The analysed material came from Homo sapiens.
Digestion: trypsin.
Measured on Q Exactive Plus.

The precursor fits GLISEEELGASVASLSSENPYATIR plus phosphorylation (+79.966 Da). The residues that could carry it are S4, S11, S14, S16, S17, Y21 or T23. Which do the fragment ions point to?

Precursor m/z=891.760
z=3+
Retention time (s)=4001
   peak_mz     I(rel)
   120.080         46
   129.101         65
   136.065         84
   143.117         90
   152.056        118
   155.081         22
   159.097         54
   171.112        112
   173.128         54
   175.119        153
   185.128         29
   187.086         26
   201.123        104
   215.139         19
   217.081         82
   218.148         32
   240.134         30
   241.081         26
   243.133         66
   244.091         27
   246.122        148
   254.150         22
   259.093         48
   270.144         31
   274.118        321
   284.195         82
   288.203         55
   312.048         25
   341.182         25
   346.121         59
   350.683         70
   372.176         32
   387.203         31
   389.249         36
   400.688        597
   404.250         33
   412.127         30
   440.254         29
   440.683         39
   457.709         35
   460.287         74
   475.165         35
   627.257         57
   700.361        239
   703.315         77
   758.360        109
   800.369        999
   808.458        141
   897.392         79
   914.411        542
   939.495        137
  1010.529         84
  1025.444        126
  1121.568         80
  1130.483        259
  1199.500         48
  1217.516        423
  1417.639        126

The evidence from y3 at 389.249 and y4 at 460.287 fits Y21 and not T23. Y21 fits y6²⁺ at 400.688, y6 at 800.369 and y7 at 914.411; the alternative, S17, fails to. Placement on Y21 fits y6²⁺ at 400.688, y6 at 800.369 and y7 at 914.411; placement on S16 does not. Y21 bears the modification, and the peptide is GLISEEELGASVASLSSENPY[Phospho]ATIR.

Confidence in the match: 99%
Ion assignments: a2 = 143.117 | b2 = 171.112 | internal IS-CO = 173.128 | y1 = 175.119 | internal IS = 201.123 | internal TI = 215.139 | internal SE = 217.081 | internal EE-H2O = 241.081 | internal EL = 243.133 | internal EN = 244.091 | internal EE = 259.093 | b3 = 284.195 | y2 = 288.203 | internal SEE = 346.121 | internal EEL = 372.176 | y3 = 389.249 | y6²⁺ = 400.688 | internal PY[Phospho]A = 412.127 | y7²⁺ = 457.709 | y4 = 460.287 | internal SEEE = 475.165 | y5 = 703.315 | b7 = 758.360 | y6 = 800.369 | y7-NH3 = 897.392 | y7 = 914.411 | y8-H2O = 1025.444 | y9 = 1130.483 | y10-H2O = 1199.500 | y10 = 1217.516 | y12 = 1417.639